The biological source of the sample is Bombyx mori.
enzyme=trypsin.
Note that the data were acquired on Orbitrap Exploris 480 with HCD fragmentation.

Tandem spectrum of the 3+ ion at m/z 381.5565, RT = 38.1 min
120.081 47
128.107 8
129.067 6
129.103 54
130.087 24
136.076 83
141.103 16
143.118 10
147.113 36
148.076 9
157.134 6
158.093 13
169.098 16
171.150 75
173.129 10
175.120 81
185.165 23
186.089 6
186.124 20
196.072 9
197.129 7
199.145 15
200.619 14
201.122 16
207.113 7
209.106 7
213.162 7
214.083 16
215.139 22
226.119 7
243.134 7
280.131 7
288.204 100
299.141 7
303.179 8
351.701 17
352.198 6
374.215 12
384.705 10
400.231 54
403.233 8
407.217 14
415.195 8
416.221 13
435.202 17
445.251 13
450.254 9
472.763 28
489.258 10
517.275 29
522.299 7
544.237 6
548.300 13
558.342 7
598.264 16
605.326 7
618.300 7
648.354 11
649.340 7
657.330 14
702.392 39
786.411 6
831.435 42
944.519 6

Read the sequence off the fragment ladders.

Precursor m/z 381.5565, charge 3+, neutral mass 1141.648 Da.

y series, C-terminal end first, starting from the mass of water plus a proton (19.018):
y1 175.120: +156.102 = R
y2 288.204: +113.084 = L/I
y3 403.233: +115.029 = D
y4 517.275: +114.042 = N
y5 702.392: +185.117 = K(+57.02)
y6 831.435: +129.043 = E
y7 944.519: +113.084 = L/I
Gap from the last y ion to MH+: 198.14 = a mass that would fit V + V

So far the sequence reads <gap 198.14>LEK[+57.0215]NDLR, with masses in place of the unread parts. Leu and Ile weigh the same, so both are written L.

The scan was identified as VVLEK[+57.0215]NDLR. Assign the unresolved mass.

VV weighs 198.137, for the gap of 198.14.
Calculated mass 1141.646 Da; observed 1141.648 Da.

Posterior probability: 0.90
Ions assigned: 175.120 is y1 +R, 288.204 is y2 +L, 403.233 is y3 +D, 517.275 is y4 +N, 702.392 is y5 +K[+57.0215], 351.701 is y5++, 831.435 is y6 +E, 416.221 is y6++, 944.519 is y7 +L, 472.763 is y7++, 522.299 is y8++ +V, 199.145 is b2 +VV, 158.093 is y1-NH3, 407.217 is y6-H2O++, 171.150 is a2, 415.195 is internal K[+57.0215]ND, 544.237 is internal EK[+57.0215]ND